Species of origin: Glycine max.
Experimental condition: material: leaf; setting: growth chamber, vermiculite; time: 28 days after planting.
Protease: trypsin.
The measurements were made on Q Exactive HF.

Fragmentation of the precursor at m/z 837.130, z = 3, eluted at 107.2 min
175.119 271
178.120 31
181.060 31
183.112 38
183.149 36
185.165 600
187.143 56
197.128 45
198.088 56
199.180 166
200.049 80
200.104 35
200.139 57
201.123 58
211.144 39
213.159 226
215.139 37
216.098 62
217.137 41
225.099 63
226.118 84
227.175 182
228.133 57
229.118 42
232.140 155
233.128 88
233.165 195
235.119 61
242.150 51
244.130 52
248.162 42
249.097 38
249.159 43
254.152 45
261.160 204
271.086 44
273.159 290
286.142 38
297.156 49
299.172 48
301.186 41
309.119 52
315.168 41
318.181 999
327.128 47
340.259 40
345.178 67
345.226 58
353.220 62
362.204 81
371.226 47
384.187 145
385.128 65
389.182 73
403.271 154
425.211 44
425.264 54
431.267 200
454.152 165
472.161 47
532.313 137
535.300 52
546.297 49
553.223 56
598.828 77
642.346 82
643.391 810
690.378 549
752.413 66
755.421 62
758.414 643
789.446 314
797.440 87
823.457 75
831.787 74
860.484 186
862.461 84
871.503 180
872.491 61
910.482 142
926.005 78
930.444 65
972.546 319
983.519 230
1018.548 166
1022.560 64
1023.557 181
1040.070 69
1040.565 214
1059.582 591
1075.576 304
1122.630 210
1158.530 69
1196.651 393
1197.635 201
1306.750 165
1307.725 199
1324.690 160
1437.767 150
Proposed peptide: VIGTLPHLYQLAQGGTAVGTGLNTK
Probability: 99%
PTMs: none
Chemical formula: C112H185N31O34
Theoretical neutral mass: 2508.3700 Da
Cleavages seen: 13 of 24
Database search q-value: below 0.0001
Precursor neutral mass: 2508.368 Da
Peaks accounted for:
m/z 185.165: a2
m/z 198.088: int GGT-H2O
m/z 213.159: b2
m/z 216.098: int GGT
m/z 228.133: int AVG
m/z 248.162: y2
m/z 315.168: int VGTG
m/z 345.178: y3-NH3
m/z 353.220: b4-H2O
m/z 362.204: y3
m/z 371.226: b4
m/z 532.313: y5
m/z 690.378: y7
m/z 752.413: int PHLYQL
m/z 758.414: y16(2+)
m/z 789.446: y8
m/z 860.484: y9
m/z 1018.548: y11
m/z 1075.576: y12
m/z 1122.630: b10
m/z 1196.651: y24-H2O(2+)
m/z 1306.750: b12